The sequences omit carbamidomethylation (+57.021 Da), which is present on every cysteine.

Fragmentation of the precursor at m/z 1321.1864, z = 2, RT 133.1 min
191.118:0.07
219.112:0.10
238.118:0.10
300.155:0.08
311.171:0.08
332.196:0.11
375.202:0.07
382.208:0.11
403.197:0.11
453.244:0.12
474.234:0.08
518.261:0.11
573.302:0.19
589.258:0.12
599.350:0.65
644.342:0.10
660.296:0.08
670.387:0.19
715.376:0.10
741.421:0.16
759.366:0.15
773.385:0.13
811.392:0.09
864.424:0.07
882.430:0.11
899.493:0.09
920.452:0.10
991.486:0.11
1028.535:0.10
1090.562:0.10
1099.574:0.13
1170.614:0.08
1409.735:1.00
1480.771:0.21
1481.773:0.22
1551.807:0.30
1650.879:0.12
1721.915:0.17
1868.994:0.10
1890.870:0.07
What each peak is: 599.350: y7, 670.387: y8, 741.421: y9, 899.493: y11, 1028.535: y12, 1099.574: y13, 1170.614: y14, 1409.735: y17, 1480.771: y18, 1551.807: y19, 1650.879: y20, 1721.915: y21, 1868.994: y22, 219.112: b2, 332.196: b3, 518.261: b5, 773.385: b8, 920.452: b9, 991.486: b10, 1090.562: b11, 191.118: a2, 300.155: internal-LAD, 311.171: internal-AAPA, 382.208: internal-PAAAA, 403.197: internal-PSAF, 453.244: internal-PAAAAA, 474.234: internal-PSAFA, 573.302: internal-PSAFAV, 1481.773: y18 iso1
Best hit: AFLADPSAFAVAAPAAAAESAAAPAAAAAK, probability 0.99
Modified residues: none | Mass error: +1.3 ppm | Intensity explained: 83% | Source protein: 60S acidic ribosomal protein P0 (RPLP0, A0A671TJZ8) | Protein positions: 267-296 | Organism: Sparus aurata | Precursor neutral mass: 2640.358 Da

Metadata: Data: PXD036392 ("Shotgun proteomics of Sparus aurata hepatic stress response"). Sample origin: Sparus aurata. The proteins were cleaved with trypsin. Source instrument: Q Exactive.